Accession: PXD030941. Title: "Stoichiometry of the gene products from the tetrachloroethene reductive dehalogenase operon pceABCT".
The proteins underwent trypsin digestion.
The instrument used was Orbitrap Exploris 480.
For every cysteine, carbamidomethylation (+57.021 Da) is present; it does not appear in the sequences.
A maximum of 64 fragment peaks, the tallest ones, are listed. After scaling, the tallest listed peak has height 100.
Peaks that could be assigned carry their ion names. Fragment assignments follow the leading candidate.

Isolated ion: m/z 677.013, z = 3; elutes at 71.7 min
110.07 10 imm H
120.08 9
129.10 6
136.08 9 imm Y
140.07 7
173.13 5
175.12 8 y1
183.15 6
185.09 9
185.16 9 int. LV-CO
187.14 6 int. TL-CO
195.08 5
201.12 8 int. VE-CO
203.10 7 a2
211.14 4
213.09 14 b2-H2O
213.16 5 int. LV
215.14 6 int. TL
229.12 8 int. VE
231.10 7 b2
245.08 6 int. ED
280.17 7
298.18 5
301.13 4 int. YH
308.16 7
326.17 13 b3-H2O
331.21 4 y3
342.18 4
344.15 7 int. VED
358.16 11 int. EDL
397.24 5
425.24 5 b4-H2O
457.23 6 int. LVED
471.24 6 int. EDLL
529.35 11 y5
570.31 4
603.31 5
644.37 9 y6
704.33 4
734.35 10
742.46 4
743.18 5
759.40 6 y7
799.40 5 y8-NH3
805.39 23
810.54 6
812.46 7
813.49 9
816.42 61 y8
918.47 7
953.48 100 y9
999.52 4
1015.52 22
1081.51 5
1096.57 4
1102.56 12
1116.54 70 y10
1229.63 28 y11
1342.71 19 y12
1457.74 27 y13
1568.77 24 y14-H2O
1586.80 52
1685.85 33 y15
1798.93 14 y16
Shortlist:
1. ETLVEDLLYHGDDVVGVR, near certain
Modifications: none | Calculated monoisotopic mass: 2028.0164 Da | Termini: one end was not made by the enzyme | Stretches of unproven order: E1-T2, V4-E5, G16-V17